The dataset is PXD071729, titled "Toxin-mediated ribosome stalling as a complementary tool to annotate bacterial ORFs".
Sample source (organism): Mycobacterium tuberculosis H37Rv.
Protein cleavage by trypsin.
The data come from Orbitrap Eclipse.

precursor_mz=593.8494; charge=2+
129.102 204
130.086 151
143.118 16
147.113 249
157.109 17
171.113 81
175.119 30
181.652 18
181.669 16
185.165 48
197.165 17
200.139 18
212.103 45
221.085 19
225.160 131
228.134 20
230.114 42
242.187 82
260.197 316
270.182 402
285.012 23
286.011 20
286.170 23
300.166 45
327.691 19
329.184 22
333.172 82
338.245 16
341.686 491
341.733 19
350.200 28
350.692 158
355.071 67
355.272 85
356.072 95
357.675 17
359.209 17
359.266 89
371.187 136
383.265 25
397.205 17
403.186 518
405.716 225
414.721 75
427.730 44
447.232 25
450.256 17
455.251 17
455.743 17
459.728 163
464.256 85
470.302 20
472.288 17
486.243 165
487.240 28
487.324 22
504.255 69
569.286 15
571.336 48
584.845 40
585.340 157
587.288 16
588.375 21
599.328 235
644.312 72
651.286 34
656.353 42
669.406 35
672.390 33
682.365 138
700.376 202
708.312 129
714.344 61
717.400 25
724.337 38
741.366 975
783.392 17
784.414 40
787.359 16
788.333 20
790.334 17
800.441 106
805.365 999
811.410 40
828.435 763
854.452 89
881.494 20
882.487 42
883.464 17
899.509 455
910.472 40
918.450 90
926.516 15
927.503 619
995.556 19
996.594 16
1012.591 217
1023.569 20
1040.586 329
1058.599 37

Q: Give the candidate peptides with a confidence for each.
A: RGGTNLTQVLK, 99%

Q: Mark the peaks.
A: y1 +K 147.113 | y2 +L 260.197 | y3 +V 359.266 | y4 +Q 487.324 | y5 +T 588.375 | b5 486.243 | b6 +L 599.328 | b6^2 300.166 | b7 +T 700.376 | b7^2 350.692 | b8 +Q 828.435 | b8^2 414.721 | b9 +V 927.503 | b9^2 464.256 | b10 +L 1040.586 | y1-H2O 129.102 | y1-NH3 130.086 | y2-H2O 242.187 | y4-NH3 470.302 | y10-H2O 1012.591 | b7-H2O 682.365 | b7-H2O^2 341.686 | b8-NH3 811.410 | b8-H2O^2 405.716 | b9-NH3 910.472 | b9-H2O^2 455.251 | b9-NH3^2 455.743 | b10-NH3 1023.569 | a6 571.336 | a8 800.441 | a9 899.509 | parent-H2O^2 584.845 | parent-NH3^2 585.340 | int NL-CO 200.139 | int TQ-H2O 212.103 | int NL 228.134 | int TQ 230.114 | int TNL 329.184
Likely co-fragmented peptide: LGVLPGM[Oxidation]GGSQR/2 at m/z 594.31, with b2 171.113 | y1 175.119 | b3 270.182 | b4 383.265 | y4 447.232 | y5 504.255 | y6 651.286 | y7 708.312 | y8 805.365 | y9 918.450